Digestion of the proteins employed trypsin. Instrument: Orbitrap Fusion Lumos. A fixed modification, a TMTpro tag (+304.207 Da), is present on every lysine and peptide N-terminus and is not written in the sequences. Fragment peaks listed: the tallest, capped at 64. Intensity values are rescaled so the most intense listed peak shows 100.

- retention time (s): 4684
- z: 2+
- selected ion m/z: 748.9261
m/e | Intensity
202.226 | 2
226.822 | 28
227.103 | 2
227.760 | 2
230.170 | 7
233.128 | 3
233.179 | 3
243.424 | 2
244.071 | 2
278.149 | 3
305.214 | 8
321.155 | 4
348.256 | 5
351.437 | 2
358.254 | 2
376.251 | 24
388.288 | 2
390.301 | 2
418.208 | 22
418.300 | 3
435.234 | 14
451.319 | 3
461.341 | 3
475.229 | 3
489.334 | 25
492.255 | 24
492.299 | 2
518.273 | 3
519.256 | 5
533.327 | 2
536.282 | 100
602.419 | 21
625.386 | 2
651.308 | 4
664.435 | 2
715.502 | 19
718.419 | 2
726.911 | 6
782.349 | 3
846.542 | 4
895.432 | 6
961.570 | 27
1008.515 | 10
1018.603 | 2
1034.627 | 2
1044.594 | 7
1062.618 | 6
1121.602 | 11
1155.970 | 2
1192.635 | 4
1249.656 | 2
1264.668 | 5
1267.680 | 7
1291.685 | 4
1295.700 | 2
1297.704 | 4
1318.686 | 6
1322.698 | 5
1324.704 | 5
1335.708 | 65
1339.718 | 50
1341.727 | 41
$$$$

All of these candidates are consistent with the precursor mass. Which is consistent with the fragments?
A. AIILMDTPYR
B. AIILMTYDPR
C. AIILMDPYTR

Answer: A
Ion types: b and y; matched: 14 for A, 10 for B and 12 for C.

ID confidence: probable, 90%
Competing matches: AIIIMDTPYR, outside chance, 5%
Marked peaks under the best match:
whole tag: 305.214
y2-NH3: 321.155
a1: 348.256
b1: 376.251
y3-NH3: 418.208
y3: 435.234
a2: 461.341
b2: 489.334
y4-H2O: 518.273
y4-NH3: 519.256
y4: 536.282
b3: 602.419
y5: 651.308
b4: 715.502
y6: 782.349
b5: 846.542
y7: 895.432
b6: 961.570
y8: 1008.515
a7: 1034.627
b7: 1062.618
y9: 1121.602